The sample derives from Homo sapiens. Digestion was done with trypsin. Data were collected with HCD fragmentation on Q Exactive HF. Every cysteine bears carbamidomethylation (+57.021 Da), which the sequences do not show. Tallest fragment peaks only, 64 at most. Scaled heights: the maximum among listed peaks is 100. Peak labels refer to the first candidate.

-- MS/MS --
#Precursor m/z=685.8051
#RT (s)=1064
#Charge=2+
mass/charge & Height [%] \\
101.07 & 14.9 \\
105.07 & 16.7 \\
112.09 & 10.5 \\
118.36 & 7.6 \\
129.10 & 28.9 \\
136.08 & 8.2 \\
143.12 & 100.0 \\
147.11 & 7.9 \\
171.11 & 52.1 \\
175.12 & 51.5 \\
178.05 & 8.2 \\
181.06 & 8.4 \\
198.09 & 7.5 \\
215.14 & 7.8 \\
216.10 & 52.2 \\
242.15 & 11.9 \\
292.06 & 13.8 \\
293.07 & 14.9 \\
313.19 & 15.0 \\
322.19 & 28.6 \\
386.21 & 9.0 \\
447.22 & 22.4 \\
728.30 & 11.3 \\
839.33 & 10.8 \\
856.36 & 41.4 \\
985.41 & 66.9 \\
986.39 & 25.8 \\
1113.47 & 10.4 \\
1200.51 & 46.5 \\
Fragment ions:
* 175.12 = y1
* 322.19 = y2
* 728.30 = y5
* 856.36 = y6
* 985.41 = y7
* 1113.47 = y8
* 1200.51 = y9
* 171.11 = b2
* 386.21 = b4
* 839.33 = y6-NH3
* 143.12 = a2
* 198.09 = internal SQ-H2O
* 216.10 = internal SQ
* 101.07 = Q immonium
* 112.09 = R-NH3 immonium
Candidate: GISQEQM[Dioxidation]NEFR - 0.85
Modified residues: dioxidation on M7
Elemental formula: C55H87N17O22S
Calculated monoisotopic mass: 1369.5932 Da
Explained intensity: 72%
From protein: Alpha-actinin-1 (ACTN1, P12814)
Protein positions: 742-752
Protein's organism: Homo sapiens
Neutral mass: 1369.596 Da